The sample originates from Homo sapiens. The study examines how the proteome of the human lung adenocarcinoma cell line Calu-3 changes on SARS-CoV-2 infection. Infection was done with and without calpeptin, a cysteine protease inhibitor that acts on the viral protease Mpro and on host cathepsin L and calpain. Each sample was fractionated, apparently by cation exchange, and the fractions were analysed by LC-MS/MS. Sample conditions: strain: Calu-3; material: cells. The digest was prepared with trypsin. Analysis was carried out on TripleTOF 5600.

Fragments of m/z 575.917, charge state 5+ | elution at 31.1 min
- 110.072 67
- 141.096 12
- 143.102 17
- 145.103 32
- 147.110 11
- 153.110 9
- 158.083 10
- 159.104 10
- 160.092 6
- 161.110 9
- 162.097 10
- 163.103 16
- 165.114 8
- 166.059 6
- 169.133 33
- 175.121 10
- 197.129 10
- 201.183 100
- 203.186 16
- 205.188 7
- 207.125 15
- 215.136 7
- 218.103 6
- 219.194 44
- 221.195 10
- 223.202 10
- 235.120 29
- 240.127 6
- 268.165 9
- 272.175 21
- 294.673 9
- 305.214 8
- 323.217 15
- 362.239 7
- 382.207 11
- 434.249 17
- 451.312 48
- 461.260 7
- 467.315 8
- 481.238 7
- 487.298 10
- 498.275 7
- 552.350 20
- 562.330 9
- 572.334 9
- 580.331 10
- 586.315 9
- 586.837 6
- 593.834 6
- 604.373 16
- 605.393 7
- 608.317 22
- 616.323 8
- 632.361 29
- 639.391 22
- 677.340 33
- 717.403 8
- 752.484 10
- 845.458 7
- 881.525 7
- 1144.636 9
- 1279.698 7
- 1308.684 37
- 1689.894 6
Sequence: (+304.21)-EQDQRPLHPVANPHAEISTK(+304.21) (prob. 0.90)
Molecular formula: C111[13C]14H203N37[15N]2O38 | Calculated mass: 2874.5562 Da | Matched intensity: 31% | Backbone bonds with an ion: 10 of 19 | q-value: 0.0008 | Protein: Cell growth-regulating nucleolar protein (LYAR, Q9NX58) | Position in protein: 149-168 | Measured neutral mass: 2874.549 Da
Fragment assignments: 110.07 -> H immonium, 268.17 -> internal-PVA, 382.21 -> internal-PVAN, 434.25 -> b1, 451.31 -> y1, 552.35 -> y2, 586.32 -> b7 2+, 593.83 -> y8 2+, 639.39 -> y3, 677.34 -> b3, 752.48 -> y4, 845.46 -> b12 2+, 881.53 -> y5, 1308.68 -> b8, 1689.89 -> b12